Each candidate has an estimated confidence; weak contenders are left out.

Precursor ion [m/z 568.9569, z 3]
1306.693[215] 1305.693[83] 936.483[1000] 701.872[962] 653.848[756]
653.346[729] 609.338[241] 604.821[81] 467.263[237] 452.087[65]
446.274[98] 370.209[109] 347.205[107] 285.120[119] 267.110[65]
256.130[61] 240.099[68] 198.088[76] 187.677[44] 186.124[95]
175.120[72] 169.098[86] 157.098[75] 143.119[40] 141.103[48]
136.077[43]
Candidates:
1. AGSSPPSK(cam)PTEYVTAR, 0.70
2. anything else, 0.30
Neutral mass: 1703.849 Da
Assigned peaks:
- y(8), 936.483
- y(12)++, 701.872
- y(11)++ M+1, 653.848
- y(11)++, 653.346
- y(5), 609.338
- int PPSK(cam), 467.263
- b(4)-H2O, 285.120
- int PSK(cam), 370.209
- y(3), 347.205
- y(4), 446.274
- y(11), 1305.693
- y(10)++, 604.821
- b(3)-H2O, 198.088
- y(1), 175.120
- Y immonium, 136.077

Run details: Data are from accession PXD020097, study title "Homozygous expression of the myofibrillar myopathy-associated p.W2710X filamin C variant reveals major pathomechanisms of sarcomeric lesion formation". The sample was prepared from Mus musculus. Digestion was done with trypsin. Tandem mass spectra were obtained on Q Exactive.